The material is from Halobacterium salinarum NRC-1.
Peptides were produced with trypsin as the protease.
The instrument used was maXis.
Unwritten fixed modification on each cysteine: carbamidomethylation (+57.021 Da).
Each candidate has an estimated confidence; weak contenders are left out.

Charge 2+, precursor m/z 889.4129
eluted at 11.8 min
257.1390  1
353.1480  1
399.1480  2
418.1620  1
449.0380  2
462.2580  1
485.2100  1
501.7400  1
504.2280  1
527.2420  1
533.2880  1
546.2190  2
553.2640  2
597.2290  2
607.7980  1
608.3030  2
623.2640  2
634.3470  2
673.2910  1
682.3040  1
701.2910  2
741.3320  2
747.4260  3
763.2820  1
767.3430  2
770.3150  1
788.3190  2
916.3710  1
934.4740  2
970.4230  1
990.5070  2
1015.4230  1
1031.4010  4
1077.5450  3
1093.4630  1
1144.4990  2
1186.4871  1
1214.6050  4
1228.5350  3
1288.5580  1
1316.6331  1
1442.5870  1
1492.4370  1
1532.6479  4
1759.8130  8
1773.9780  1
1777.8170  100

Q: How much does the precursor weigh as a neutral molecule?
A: The value is 1776.811 Da, the product of (m/z − 1.00728) and 2.

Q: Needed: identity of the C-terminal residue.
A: Lysine (K).

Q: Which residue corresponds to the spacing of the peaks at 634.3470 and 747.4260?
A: A residue mass of 113.0841, that of leucine or isoleucine (L/I), matches the observed gap of 113.0790.

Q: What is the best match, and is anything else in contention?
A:
  EDATFHSGADLTATDVK 99%

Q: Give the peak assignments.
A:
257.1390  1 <none>
353.1480  1 <none>
399.1480  2 <b4-H2O>
418.1620  1 <none>
449.0380  2 <none>
462.2580  1 <y4>
485.2100  1 <none>
501.7400  1 <none>
504.2280  1 <none>
527.2420  1 <none>
533.2880  1 <y5>
546.2190  2 <b5-H2O>
553.2640  2 <none>
597.2290  2 <none>
607.7980  1 <y12^2>
608.3030  2 <none>
623.2640  2 <b12^2>
634.3470  2 <y6>
673.2910  1 <a6>
682.3040  1 <none>
701.2910  2 <b6>
741.3320  2 <none>
747.4260  3 <y7>
763.2820  1 <none>
767.3430  2 <none>
770.3150  1 <b7-H2O>
788.3190  2 <b7>
916.3710  1 <b9>
934.4740  2 <none>
970.4230  1 <none>
990.5070  2 <y10>
1015.4230  1 <none>
1031.4010  4 <b10>
1077.5450  3 <y11>
1093.4630  1 <none>
1144.4990  2 <b11>
1186.4871  1 <none>
1214.6050  4 <y12>
1228.5350  3 <none>
1288.5580  1 <none>
1316.6331  1 <none>
1442.5870  1 <none>
1492.4370  1 <none>
1532.6479  4 <b15>
1759.8130  8 <none>
1773.9780  1 <none>
1777.8170  100 <precursor>

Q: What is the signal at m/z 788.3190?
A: The ion observed at m/z 788.3190 is b7. It represents the first 7 residues (EDATFHS), charge 1+.

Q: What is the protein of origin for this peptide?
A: Dipeptide ABC transporter ATP-binding (dppD, Q9HMI3), residues 117 to 133; it is shared, with other genes numbering 1.

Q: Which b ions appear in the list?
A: b6, b7, b9, b10, b11, b12 and b15.